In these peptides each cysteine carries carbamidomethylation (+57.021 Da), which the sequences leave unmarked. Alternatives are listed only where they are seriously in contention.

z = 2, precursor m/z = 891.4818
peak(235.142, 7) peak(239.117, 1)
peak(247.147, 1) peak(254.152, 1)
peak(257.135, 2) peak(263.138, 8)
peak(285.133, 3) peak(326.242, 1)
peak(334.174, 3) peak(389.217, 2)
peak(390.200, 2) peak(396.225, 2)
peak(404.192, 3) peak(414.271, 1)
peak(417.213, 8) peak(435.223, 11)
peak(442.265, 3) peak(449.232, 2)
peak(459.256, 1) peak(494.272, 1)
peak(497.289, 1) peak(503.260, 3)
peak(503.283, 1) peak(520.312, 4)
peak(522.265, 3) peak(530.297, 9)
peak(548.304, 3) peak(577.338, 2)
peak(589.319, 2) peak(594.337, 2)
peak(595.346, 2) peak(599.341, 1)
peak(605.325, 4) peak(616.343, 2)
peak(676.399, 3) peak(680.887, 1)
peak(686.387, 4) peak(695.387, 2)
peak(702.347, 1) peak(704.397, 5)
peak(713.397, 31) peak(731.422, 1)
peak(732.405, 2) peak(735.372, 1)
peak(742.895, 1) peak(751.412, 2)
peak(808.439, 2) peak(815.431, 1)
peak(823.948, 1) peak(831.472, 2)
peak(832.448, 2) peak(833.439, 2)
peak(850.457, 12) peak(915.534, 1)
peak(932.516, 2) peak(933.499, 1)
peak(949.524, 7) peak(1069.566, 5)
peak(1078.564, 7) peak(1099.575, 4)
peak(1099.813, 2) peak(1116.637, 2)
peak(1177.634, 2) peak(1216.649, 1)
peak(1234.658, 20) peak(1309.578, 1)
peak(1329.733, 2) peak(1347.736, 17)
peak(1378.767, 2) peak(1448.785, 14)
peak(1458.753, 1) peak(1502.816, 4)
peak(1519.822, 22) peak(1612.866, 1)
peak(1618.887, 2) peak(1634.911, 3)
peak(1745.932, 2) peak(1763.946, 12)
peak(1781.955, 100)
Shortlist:
1. YVATLGVEVHPLVFHT [99%]
Molecular formula: C85H128N20O22
Monoisotopic mass: 1780.9512 Da
Error: -1.2 ppm
Matched intensity: 82%
Bond coverage: 13 of 15
Protein match: GTP-binding nuclear protein Ran (Ran, P62827)
Protein positions: 39-54
Observed mass: 1780.949 Da
Specificity: one end was not made by the enzyme
Residues the ladder does not order: F14-T16
Ion assignments:
a2 235.142
y2-H2O 239.117
b2 263.138
int. FH 285.133
b3 334.174
y3 404.192
b4-H2O 417.213
b4 435.223
int. LVFH 497.289
y4 503.260
a5 520.312
b5-H2O 530.297
b5 548.304
y10++ 589.319
int. PLVFH 594.337
b6 605.325
y5 616.343
a7 676.399
b13-H2O++ 680.887
b7-H2O 686.387
y6-H2O 695.387
b7 704.397
y6 713.397
y14-H2O++ 751.412
b8-H2O 815.431
y7-H2O 832.448
b8 833.439
y7 850.457
y8 949.524
b10 1069.566
y9 1078.564
y10 1177.634
y11-H2O 1216.649
y11 1234.658
y12-H2O 1329.733
y12 1347.736
b13 1378.767
y13 1448.785
y14 1519.822
y15 1618.887
p 1781.955

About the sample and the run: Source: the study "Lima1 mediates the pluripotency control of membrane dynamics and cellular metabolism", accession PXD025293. The biological material was derived from Mus musculus. The enzyme used for digestion was trypsin. Measured on timsTOF Pro. Fragment peaks have been charge-reduced to 1+ wherever their charge could be determined.